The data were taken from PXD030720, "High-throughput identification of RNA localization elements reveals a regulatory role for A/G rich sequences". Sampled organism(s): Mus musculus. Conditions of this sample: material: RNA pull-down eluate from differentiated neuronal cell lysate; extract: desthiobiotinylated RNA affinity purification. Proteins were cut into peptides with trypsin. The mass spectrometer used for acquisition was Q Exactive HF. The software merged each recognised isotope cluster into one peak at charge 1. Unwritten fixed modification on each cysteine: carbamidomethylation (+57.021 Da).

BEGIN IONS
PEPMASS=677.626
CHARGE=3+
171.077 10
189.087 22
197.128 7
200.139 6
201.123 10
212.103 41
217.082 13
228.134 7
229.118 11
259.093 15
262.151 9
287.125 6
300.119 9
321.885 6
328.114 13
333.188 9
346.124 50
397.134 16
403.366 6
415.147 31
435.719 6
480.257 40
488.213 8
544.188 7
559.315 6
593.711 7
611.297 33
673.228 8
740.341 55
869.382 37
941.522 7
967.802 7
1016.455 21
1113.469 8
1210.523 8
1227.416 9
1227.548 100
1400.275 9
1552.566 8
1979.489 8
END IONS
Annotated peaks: y2 at 262.151 | y3 at 333.188 | y4 at 480.257 | y5 at 611.297 | y6 at 740.341 | y7 at 869.382 | y8 at 1016.455 | y10 at 1227.548 | b3 at 346.124 | y9-NH3 at 1113.469 | y10-NH3 at 1210.523 | b3-H2O at 328.114 | b4-H2O at 415.147 | b5-H2O at 544.188 | b6-H2O at 673.228 | a2 at 217.082 | internal TS-H2O at 171.077 | internal TS at 189.087 | internal PN at 212.103 | internal EE at 259.093 | internal PNFE at 488.213
Proposed peptide: (ac)-SDTSEEIPNFEEMFASR
Assignment confidence: 0.99
Molecular formula: C86H127N21O34S
Theoretical neutral mass: 2029.8575 Da
Source protein: RNA guanine-N7 methyltransferase activating subunit (Ramac, Q9CQY2)
Protein positions: 2-18
Precursor neutral mass: 2029.856 Da
Order not fixed by the main ion series: S1-T3, S4-I7, P8-N9, S16-R17